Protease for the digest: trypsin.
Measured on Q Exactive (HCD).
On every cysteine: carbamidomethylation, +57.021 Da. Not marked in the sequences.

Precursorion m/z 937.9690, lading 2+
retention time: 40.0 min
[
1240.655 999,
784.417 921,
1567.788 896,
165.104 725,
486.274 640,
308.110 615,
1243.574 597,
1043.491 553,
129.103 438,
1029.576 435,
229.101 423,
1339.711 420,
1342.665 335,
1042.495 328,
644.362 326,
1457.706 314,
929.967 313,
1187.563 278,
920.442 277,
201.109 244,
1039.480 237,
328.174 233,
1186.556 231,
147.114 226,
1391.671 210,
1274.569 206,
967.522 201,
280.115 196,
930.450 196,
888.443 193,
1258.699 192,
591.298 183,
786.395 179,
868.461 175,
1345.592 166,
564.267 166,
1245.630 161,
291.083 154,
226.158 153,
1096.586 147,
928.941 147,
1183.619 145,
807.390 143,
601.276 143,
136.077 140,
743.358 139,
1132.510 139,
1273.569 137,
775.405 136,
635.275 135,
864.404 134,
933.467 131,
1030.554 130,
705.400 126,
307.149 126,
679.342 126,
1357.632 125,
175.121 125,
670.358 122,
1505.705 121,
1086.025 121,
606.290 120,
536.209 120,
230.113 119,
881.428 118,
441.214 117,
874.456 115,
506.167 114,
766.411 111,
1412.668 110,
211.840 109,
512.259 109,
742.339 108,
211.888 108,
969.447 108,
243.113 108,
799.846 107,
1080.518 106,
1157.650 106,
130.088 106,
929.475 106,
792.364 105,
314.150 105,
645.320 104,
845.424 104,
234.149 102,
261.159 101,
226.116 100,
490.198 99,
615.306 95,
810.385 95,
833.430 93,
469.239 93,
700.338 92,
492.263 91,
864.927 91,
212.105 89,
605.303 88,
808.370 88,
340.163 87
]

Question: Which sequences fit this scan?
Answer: FCPMVGSEVYSTEIKK 99%

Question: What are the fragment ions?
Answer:
| m/z | ion |
|---|---|
| 147.114 | y1 |
| 868.461 | y7 |
| 1096.586 | y9 |
| 1183.619 | y10 |
| 1240.655 | y11 |
| 1339.711 | y12 |
| 670.358 | y12++ |
| 1567.788 | y14 |
| 784.417 | y14++ |
| 864.404 | y15++ |
| 308.110 | b2 |
| 536.209 | b4 |
| 635.275 | b5 |
| 129.103 | y1-H2O |
| 130.088 | y1-NH3 |
| 775.405 | y14-H2O++ |
| 280.115 | a2 |
| 928.941 | p-H2O++ |
| 136.077 | immonium Y |

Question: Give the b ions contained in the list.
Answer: b2, b4 and b5.

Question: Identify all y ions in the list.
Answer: y1, y7, y9, y10, y11, y12, y14 and y15.

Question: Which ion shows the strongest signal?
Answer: Peak m/z 1240.655 -> y11: the last 11 residues (GSEVYSTEIKK), charge 1+.